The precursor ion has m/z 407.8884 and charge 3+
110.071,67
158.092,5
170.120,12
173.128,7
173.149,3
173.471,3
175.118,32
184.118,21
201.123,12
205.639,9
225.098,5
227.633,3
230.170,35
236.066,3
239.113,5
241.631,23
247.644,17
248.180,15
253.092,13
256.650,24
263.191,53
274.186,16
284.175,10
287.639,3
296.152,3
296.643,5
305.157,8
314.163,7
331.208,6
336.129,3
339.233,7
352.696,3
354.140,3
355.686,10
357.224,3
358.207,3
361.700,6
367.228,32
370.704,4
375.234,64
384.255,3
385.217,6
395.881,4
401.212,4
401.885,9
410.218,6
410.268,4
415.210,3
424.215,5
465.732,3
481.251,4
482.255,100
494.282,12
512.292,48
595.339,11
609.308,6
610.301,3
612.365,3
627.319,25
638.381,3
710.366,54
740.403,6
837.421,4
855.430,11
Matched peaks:
  482.26 b2
  110.07 H immonium
  375.23 y3
  710.37 b4
  512.29 y4
  230.17 intact tag
  175.12 y1
  367.23 b1
  627.32 y5
  256.65 y4²⁺
  241.63 b2²⁺
  184.12 b1²⁺
  247.64 y4-H2O²⁺
  274.19 y2
  253.09 int. DH
  201.12 int. TV
  494.28 y4-H2O
  855.43 y7
  595.34 b3
  355.69 b4²⁺
  401.89 parent-H2O³⁺
  305.16 y5-H2O²⁺
  339.23 a1
  173.13 int. TV-CO
  314.16 y5²⁺
  609.31 y5-H2O
  740.40 y6
  361.70 y6-H2O²⁺
  158.09 y1-NH3
  239.11 int. HT
  225.10 int. DH-CO
  424.22 b5²⁺
  837.42 y7-H2O
  370.70 y6²⁺
  336.13 int. DHT-H2O
  358.21 y3-NH3
  415.21 b5-H2O²⁺
  465.73 b6-H2O²⁺
  357.22 y3-H2O
  354.14 int. DHT
Suggested sequence: (tmt)-HDLDHTVR (confidence 99%)
PTMs: a TMT 6/10/11-plex tag on the N-terminus; Chemical formula: C49[13C]4H85N16[15N]O16; Error: -2.5 ppm; Matched intensity: 81%; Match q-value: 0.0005; Source protein: Nucleoporin NUP57 (NUP57, G0S0R2); Protein's organism: Chaetomium thermophilum; Neutral mass: 1220.643 Da

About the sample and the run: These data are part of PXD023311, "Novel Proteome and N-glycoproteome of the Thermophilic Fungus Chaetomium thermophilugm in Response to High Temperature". The sample was prepared from Thermochaetoides thermophila. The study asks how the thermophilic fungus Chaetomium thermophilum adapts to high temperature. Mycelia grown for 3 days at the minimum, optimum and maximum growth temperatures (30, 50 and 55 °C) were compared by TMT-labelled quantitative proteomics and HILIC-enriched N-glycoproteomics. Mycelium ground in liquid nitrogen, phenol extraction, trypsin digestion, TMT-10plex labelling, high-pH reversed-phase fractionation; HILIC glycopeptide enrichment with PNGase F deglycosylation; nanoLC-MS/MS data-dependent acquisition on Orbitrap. For digestion, trypsin was used. Spectra were acquired by HCD fragmentation; the instrument was Q Exactive Plus.